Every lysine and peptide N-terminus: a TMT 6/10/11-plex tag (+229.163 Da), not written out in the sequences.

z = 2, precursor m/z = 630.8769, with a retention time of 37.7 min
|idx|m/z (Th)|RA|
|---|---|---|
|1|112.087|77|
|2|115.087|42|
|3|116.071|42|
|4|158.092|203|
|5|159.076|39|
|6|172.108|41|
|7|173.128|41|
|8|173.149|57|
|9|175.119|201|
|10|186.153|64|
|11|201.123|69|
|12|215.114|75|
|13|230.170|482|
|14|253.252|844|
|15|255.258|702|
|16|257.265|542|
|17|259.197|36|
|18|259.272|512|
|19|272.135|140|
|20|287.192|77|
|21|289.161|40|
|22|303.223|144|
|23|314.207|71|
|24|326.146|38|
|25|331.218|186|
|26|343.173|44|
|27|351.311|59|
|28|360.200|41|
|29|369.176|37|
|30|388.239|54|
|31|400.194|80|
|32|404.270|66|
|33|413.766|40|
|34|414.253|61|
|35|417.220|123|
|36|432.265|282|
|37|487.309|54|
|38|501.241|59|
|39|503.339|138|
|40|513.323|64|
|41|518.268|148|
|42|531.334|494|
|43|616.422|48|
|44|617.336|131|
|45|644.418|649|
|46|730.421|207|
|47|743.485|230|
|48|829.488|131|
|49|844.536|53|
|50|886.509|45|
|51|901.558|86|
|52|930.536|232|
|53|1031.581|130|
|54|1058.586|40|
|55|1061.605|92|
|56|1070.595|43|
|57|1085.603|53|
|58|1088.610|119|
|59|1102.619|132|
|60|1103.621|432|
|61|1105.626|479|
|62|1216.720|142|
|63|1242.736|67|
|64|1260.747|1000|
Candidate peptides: {"TTVLVTGAGGR": 0.99}
Modified residues: only the fixed ones
Molecular formula: C51[13C]4H98N15[15N]O17
Monoisotopic mass: 1259.7400 Da
Bonds covered: 9 of 10
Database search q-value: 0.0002
Order taken from the database: none
Peak assignments: y1 +R 175.119, y3 +GG 289.161, y4 +A 360.200, y5 +G 417.220, y6 +T 518.268, y7 +V 617.336, y8 +L 730.421, y9 +V 829.488, y10 +T 930.536, b1 +T 331.218, b2 +T 432.265, b3 +V 531.334, b4 +L 644.418, b5 +V 743.485, b6 +T 844.536, b7 +G 901.558, y1-NH3 158.092, y2-NH3 215.114, y3-NH3 272.135, y4-NH3 343.173, y5-NH3 400.194, y6-NH3 501.241, b2-H2O 414.253, b3-H2O 513.323, a1 303.223, a2 404.270, a3 503.339, a4 616.422, precursor 1260.747, internal TVL 314.207, imm. R-NH3 112.087, intact tag 230.170

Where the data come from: Organism: Lathyrus oleraceus subsp. oleraceus. The sample: material: seed protein isolate. Digestion enzyme: trypsin. MS/MS acquired on Q Exactive.